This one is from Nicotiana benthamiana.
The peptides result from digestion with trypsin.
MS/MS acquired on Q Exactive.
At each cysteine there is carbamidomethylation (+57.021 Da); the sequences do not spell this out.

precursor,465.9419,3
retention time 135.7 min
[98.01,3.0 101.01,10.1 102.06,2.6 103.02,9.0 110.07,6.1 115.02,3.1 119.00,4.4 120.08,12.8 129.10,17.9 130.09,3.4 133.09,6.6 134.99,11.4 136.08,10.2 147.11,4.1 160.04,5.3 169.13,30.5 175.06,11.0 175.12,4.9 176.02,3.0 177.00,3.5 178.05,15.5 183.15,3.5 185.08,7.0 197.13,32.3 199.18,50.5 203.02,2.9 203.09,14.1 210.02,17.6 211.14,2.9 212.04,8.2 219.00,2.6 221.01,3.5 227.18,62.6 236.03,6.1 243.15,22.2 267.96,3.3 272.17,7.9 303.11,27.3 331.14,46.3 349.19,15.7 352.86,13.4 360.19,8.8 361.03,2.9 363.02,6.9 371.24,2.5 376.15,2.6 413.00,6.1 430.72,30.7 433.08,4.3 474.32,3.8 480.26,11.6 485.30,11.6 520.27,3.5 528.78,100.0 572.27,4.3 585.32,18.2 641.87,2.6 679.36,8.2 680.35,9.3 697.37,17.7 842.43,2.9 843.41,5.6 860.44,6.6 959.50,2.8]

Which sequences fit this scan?
ILIPVYPDGRPR [near certain]

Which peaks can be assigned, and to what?
136.08 Imm-Y, 169.13 internal-PV-CO, 175.12 y1, 183.15 internal-IP-CO, 197.13 internal-PV, 199.18 a2, 211.14 internal-IP, 227.18 b2, 243.15 y4^2+, 272.17 y2, 349.19 y6^2+, 352.86 y9^3+, 360.19 internal-PVY, 376.15 internal-YPD, 430.72 y7^2+, 480.26 y8^2+, 485.30 y4, 520.27 y9-NH3^2+, 528.78 y9^2+, 572.27 internal-PVYPD, 585.32 y10^2+, 641.87 y11^2+, 679.36 y6-H2O, 697.37 y6, 843.41 y7-NH3, 860.44 y7, 959.50 y8